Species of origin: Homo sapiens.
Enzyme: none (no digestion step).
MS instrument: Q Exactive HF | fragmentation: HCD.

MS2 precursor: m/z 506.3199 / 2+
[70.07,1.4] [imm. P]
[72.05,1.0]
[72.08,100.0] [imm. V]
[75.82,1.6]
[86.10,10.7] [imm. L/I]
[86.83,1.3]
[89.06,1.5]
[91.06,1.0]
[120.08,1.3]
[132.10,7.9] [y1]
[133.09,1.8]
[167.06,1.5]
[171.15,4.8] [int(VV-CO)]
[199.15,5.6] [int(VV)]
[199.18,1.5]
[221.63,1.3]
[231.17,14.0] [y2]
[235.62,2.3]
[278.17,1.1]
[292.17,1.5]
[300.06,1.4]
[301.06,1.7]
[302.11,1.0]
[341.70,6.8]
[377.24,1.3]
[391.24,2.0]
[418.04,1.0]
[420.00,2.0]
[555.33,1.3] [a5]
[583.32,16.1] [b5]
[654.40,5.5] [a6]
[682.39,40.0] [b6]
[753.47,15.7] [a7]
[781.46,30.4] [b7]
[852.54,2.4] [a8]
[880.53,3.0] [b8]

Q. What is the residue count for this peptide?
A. 9 residues long.

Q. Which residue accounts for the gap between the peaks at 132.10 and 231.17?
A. Gap: 99.07 | Match: valine (V) | Residue mass: 99.07

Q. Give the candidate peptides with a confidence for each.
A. QLMPLVVVL
Match confidence: highly likely